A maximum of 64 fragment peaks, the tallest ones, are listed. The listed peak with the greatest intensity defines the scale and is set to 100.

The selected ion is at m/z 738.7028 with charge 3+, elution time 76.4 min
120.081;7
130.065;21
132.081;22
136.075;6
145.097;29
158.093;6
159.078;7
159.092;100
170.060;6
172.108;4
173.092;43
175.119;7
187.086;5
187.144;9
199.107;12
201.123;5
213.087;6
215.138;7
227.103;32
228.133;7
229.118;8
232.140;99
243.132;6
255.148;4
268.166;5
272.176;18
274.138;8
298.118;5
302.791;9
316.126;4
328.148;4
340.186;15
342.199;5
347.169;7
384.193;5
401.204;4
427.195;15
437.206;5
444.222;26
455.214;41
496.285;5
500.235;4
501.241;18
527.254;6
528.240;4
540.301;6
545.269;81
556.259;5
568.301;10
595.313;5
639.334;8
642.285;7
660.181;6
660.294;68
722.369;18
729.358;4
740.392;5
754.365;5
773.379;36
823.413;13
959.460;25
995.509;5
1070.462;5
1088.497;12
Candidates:
  TATPEIDLATLEWIDTPDGR: high
Modifications: none
Theoretical neutral mass: 2213.0852 Da
Intensity explained: 79%
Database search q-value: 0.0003
Observed mass: 2213.087 Da
Fragment ions:
ion	m/z
a2	145.10
y1-NH3	158.09
imm(W)	159.09
b2	173.09
y1	175.12
TL-CO internal	187.14
TP internal	199.11
ID-CO internal	201.12
PD internal	213.09
TL internal	215.14
PE internal	227.10
ID internal	229.12
y2	232.14
EI internal	243.13
b3	274.14
EW-H2O internal	298.12
EW internal	316.13
TPE internal	328.15
PEI internal	340.19
y3	347.17
DLAT internal	401.20
y4-NH3	427.20
y4	444.22
PEID internal	455.21
b5	500.24
y5-H2O	527.25
y5-NH3	528.24
y5	545.27
PEIDL internal	568.30
b6-H2O	595.31
PEIDLA internal	639.33
y6-H2O	642.29
y6	660.29
y7	773.38
b8-H2O	823.41
y8	959.46
b10-H2O	995.51
y9	1088.50

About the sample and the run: Digestion protease: trypsin. Measured on Q Exactive HF.